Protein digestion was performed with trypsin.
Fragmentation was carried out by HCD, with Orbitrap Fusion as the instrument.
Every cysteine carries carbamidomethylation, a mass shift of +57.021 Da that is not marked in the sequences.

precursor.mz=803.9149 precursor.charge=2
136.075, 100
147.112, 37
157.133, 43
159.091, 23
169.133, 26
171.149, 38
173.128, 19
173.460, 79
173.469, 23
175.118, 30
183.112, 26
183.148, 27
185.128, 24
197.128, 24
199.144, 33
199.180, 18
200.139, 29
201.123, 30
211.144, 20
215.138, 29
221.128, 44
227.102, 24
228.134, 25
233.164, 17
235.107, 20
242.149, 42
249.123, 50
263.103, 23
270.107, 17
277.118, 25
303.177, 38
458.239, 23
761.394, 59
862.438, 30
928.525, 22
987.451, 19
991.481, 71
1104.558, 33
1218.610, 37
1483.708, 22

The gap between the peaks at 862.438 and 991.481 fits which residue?
The residue matching the gap of 129.043 is glutamate (E), residue mass 129.043.

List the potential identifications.
#1 ALGFNIETPVFDGAR | 99%

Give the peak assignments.
175.118	y1
303.177	y3
761.394	y7
862.438	y8
991.481	y9
1104.558	y10
1218.610	y11
185.128	b2
242.149	b3
157.133	a2

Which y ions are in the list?
y1, y3, y7, y8, y9, y10 and y11.

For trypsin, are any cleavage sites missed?
Zero.

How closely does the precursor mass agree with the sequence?
From the calculated m/z, 803.9148, an error of +0.1 ppm follows.

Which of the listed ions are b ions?
b2 and b3.